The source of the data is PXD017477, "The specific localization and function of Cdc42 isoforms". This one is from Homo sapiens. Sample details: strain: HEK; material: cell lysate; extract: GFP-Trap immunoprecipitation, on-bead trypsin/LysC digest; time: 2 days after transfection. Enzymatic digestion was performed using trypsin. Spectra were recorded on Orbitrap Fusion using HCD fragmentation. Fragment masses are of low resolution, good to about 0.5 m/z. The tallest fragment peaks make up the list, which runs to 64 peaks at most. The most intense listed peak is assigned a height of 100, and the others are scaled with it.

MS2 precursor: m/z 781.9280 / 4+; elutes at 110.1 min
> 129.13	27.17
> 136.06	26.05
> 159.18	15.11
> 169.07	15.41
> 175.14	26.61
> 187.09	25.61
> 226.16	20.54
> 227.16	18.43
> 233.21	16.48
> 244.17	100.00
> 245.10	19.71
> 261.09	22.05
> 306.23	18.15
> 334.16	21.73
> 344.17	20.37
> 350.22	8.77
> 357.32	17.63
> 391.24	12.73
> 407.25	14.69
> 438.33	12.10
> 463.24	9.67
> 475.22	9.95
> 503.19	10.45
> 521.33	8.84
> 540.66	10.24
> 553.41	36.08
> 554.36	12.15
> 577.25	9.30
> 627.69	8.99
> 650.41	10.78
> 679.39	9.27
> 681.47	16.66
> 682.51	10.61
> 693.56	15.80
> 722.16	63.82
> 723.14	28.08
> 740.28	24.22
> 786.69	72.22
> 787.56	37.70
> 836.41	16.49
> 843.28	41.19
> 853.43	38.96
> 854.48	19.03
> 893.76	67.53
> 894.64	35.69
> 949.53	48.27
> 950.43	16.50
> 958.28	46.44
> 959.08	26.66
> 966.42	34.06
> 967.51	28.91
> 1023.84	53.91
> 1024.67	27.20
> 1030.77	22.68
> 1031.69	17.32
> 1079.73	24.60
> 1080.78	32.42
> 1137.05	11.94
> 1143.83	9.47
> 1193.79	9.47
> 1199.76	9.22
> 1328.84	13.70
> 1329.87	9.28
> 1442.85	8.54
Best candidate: FWENYILIMETLEGNQIHVIKPVLPK
Estimated confidence: high, 99%
Mods: none | Molecular formula: C148H230N34O38S | Calculated mass: 3123.6831 Da | Mass error: -0.1 ppm | Intensity explained: 61% | Bond coverage: 18 of 25 | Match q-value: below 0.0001 | Protein: tRNA (guanosine(18)-2'-O)-methyltransferase TARBP1 (TARBP1, Q13395) | Protein positions: 328-353 | Organism: Homo sapiens | Residues whose order the peaks leave open: F1-W2, E10-T11, N15-Q16, H18-I20, P22-V23, P25-K26
Peak assignments:
> 129.13	27.17 [y1-H2O]
> 136.06	26.05 [imm(Y)]
> 159.18	15.11 [imm(W)]
> 169.07	15.41 [?]
> 175.14	26.61 [?]
> 187.09	25.61 [?]
> 226.16	20.54 [y2-H2O]
> 227.16	18.43 [?]
> 233.21	16.48 [?]
> 244.17	100.00 [y2]
> 245.10	19.71 [?]
> 261.09	22.05 [?]
> 306.23	18.15 [a2]
> 334.16	21.73 [b2]
> 344.17	20.37 [?]
> 350.22	8.77 [?]
> 357.32	17.63 [y3]
> 391.24	12.73 [?]
> 407.25	14.69 [?]
> 438.33	12.10 [y4-H2O]
> 463.24	9.67 [b3]
> 475.22	9.95 [?]
> 503.19	10.45 [?]
> 521.33	8.84 [?]
> 540.66	10.24 [?]
> 553.41	36.08 [y5]
> 554.36	12.15 [y5 M+1]
> 577.25	9.30 [b4]
> 627.69	8.99 [?]
> 650.41	10.78 [?]
> 679.39	9.27 [?]
> 681.47	16.66 [y6]
> 682.51	10.61 [?]
> 693.56	15.80 [y12++]
> 722.16	63.82 [y13++]
> 723.14	28.08 [?]
> 740.28	24.22 [b5]
> 786.69	72.22 [y14++]
> 787.56	37.70 [?]
> 836.41	16.49 [b6-NH3]
> 843.28	41.19 [y15++]
> 853.43	38.96 [b6]
> 854.48	19.03 [b6 M+1]
> 893.76	67.53 [y8 or y16++]
> 894.64	35.69 [?]
> 949.53	48.27 [?]
> 950.43	16.50 [?]
> 958.28	46.44 [y17++]
> 959.08	26.66 [?]
> 966.42	34.06 [b7]
> 967.51	28.91 [?]
> 1023.84	53.91 [y18++]
> 1024.67	27.20 [?]
> 1030.77	22.68 [y9]
> 1031.69	17.32 [y9 M+1]
> 1079.73	24.60 [b8]
> 1080.78	32.42 [?]
> 1137.05	11.94 [y20++]
> 1143.83	9.47 [y10]
> 1193.79	9.47 [?]
> 1199.76	9.22 [?]
> 1328.84	13.70 [?]
> 1329.87	9.28 [?]
> 1442.85	8.54 [y13]